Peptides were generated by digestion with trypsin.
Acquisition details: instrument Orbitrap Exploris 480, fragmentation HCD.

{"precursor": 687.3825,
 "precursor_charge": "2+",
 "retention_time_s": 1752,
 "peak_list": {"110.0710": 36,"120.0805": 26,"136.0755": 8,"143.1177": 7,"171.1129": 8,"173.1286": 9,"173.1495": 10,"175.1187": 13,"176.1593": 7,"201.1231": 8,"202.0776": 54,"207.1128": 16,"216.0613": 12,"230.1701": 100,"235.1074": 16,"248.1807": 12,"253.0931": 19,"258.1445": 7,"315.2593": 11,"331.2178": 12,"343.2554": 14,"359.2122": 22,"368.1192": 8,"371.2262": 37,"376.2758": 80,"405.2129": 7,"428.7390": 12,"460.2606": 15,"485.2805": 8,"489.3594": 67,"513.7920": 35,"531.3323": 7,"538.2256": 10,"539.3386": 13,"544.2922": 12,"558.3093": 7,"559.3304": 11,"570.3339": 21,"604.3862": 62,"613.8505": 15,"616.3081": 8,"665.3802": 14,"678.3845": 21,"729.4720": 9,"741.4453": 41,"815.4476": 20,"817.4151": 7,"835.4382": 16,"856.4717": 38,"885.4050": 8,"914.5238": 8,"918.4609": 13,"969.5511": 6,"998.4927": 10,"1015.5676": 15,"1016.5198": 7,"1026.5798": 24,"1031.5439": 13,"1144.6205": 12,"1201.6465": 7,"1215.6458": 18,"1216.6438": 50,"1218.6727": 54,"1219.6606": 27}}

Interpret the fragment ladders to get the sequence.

The 2+ precursor ion, m/z 687.3825, has neutral mass 1372.750 Da.

y ions read from the C-terminal end; the starting point is water plus a proton (19.018):
y1 376.2758: +357.2580 = K(+229.16)
y2 489.3594: +113.0836 = L/I
y3 604.3862: +115.0268 = D
y4 741.4453: +137.0591 = H
y5 856.4717: +115.0264 = D
y6 969.5511: +113.0794 = L/I
y7 1026.5798: +57.0287 = G
Mass difference, last y ion to MH+: 347.18 = an open gap

b fragments, read from the N-terminus, starting with one proton (1.007):
b2 235.1074: +234.1001 = possibly A + Y, or F + S, or H + P (order not shown)
b4 405.2129: +170.1055 = possibly A + V, or G + L/I (order not shown)
b ion 885.4050: +480.1921 = an open gap
b ion 998.4927: +113.0877 = L/I
Interval from the last b ion to the full peptide (MH+ less H2O): 357.25 = K(+229.16)

From b 235.1074, y 1026.5798 and the neutral mass: 113.08 = L/I

So far the sequence reads <234.1001>LGLDHDLK[+229.1629], with masses in place of the unread parts. Read L as L or I.

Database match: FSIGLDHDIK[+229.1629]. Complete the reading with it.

234.1001: FS, 234.100 by calculation
Its calculated mass is 1372.755 Da, and the precursor gives 1372.750.

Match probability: 99%
Fragment ions: 376.28 -> y1, 489.36 -> y2, 604.39 -> y3, 741.45 -> y4, 856.47 -> y5, 428.74 -> y5 2+, 969.55 -> y6, 485.28 -> y6 2+, 1026.58 -> y7, 513.79 -> y7 2+, 570.33 -> y8 2+, 613.85 -> y9 2+, 235.11 -> b2, 405.21 -> b4, 885.41 -> b8, 998.49 -> b9, 207.11 -> a2, 678.38 -> p-H2O 2+, 143.12 -> internal IG-CO, 171.11 -> internal IG, 173.13 -> internal SI-CO, 201.12 -> internal SI, 253.09 -> internal DH, 258.14 -> internal SIG, 368.12 -> internal DHD, 371.23 -> internal SIGL, 110.07 -> immonium H, 120.08 -> immonium F, 230.17 -> whole tag